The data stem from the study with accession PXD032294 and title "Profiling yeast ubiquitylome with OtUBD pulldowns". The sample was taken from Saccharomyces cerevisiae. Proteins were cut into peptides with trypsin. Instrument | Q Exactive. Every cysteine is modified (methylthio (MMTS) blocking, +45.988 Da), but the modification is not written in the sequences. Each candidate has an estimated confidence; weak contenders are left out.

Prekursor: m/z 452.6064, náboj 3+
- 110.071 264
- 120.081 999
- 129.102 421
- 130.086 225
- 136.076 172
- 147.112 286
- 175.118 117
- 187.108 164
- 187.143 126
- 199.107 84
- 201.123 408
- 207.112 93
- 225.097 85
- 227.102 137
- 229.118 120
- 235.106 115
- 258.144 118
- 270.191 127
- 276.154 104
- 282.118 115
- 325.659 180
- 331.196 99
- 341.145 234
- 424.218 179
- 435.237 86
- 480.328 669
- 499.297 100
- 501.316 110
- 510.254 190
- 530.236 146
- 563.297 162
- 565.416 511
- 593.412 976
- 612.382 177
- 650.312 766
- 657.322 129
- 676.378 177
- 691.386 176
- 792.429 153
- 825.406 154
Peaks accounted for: {"y1 +K": 147.112, "y3 +NY": 424.218, "y5 +PE": 650.312, "y5^2": 325.659, "b2 +RI": 270.191, "b4 +PI": 480.328, "b5 +I": 593.412, "y1-H2O": 129.102, "y1-NH3": 130.086, "b3-H2O^2": 175.118, "a5": 565.416, "int PEN": 341.145, "immonium Y": 136.076}
Likeliest peptide: RIPIIIPENYK (very high)
Calculated monoisotopic mass: 1354.7973 Da
Precursor mass error: +0.1 ppm
Explained intensity: 50%
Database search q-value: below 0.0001
Taxon: Saccharomyces cerevisiae
Measured neutral mass: 1354.797 Da
Further peaks fit a co-eluting peptide: TGSHFPAFSFEK [z=3] - y2 276.154, y4 510.254, b5 530.236, y5 657.322, y7 825.406